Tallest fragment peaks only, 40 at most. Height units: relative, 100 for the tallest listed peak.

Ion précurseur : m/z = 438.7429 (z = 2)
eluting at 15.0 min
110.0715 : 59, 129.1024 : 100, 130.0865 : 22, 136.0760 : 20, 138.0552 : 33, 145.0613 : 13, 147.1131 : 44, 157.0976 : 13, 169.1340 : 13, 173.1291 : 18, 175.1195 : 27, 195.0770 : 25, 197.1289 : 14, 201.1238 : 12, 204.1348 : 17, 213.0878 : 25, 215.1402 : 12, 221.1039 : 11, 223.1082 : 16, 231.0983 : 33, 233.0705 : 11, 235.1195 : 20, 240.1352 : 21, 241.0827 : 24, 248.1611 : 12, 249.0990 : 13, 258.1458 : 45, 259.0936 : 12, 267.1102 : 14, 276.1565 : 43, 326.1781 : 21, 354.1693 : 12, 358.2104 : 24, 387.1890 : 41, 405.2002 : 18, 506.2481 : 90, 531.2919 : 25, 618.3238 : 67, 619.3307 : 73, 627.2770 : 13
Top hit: SGQTAALTK (prob. 90%)
Calculated monoisotopic mass: 875.4712 Da | Protein match: Ribosomal L1 domain-containing protein CG13096 (CG13096, Q9VLK2) | Protein positions: 173-181 | Precursor neutral mass: 875.471 Da
What each peak is: 147.1131 [y1+]; 248.1611 [y2+]; 145.0613 [b2+]; 129.1024 [y1-H2O+]; 130.0865 [y1-NH3+]

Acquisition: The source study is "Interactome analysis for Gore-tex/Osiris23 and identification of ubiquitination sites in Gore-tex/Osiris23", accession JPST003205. The sample under study is from Drosophila melanogaster. Recorded for this sample: strain: Schneider 2 (S2) cells; material: cultured cells; medium: Sf-900II serum-free medium. Digestion of the proteins employed trypsin.